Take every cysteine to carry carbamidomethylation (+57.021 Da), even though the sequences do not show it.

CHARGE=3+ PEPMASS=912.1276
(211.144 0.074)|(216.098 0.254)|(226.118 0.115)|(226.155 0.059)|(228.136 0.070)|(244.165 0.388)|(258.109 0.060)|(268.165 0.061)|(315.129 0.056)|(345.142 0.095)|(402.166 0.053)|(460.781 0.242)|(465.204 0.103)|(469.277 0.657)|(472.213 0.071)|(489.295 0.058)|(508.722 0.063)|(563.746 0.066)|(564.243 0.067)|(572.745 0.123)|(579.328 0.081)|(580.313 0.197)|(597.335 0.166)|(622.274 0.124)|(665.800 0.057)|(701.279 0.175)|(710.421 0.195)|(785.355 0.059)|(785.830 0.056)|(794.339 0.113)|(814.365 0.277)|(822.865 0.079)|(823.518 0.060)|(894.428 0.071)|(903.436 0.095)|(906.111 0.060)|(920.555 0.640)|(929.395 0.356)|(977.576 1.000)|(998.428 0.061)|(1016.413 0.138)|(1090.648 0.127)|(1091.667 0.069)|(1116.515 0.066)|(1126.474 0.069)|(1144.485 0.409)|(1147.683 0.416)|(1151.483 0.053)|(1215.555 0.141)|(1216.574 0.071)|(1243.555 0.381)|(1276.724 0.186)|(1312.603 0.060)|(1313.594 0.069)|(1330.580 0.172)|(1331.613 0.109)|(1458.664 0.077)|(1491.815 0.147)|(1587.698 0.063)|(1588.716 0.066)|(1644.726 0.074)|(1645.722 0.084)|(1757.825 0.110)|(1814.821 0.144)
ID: AREDNDLDSQVSQEGLGPLLQPQPK
Probability: 99%
Modified residues: none
Molecular formula: C115H188N34O43
Calculated monoisotopic mass: 2733.3570 Da
Mass error: +1.5 ppm
Cleavages seen: 18 of 24
Neutral mass: 2733.361 Da
Order not shown by the fragments: A1-D4, N5-D6, P22-Q23, P24-K25
Fragment assignments: 211.144 internal PL, 216.098 internal SQ, 226.118 internal QP, 226.155 y2-H2O, 228.136 internal QV, 244.165 y2, 258.109 internal QE, 268.165 internal LGP, 315.129 internal QEG, 345.142 internal SQE, 460.781 y8++, 465.204 b8++, 469.277 y4, 472.213 b4, 489.295 y9++, 508.722 b9++, 563.746 b10-H2O++, 564.243 b10-NH3++, 572.745 b10++, 580.313 y5-NH3, 597.335 y5, 622.274 b11++, 665.800 b12++, 701.279 b6, 710.421 y6, 785.355 b14-H2O++, 785.830 b14-NH3++, 794.339 b14++, 814.365 b7, 822.865 b15++, 823.518 y7, 906.111 p-H2O+++, 920.555 y8, 929.395 b8, 977.576 y9, 998.428 b9-H2O, 1016.413 b9, 1090.648 y10, 1126.474 b10-H2O, 1144.485 b10, 1147.683 y11, 1215.555 a11, 1243.555 b11, 1276.724 y12, 1330.580 b12, 1458.664 b13, 1491.815 y14, 1587.698 b14, 1644.726 b15, 1645.722 b15 isotope, 1757.825 b16, 1814.821 b17

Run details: Species: Cricetulus griseus. Experimental condition: strain: CHO-K1 (monoclonal antibody producing); material: cells; medium: SFM-II; treatment: temperature shift to 31 °C. The protein sample was treated with trypsin for digestion. Fragmentation: HCD; instrument: Orbitrap Eclipse.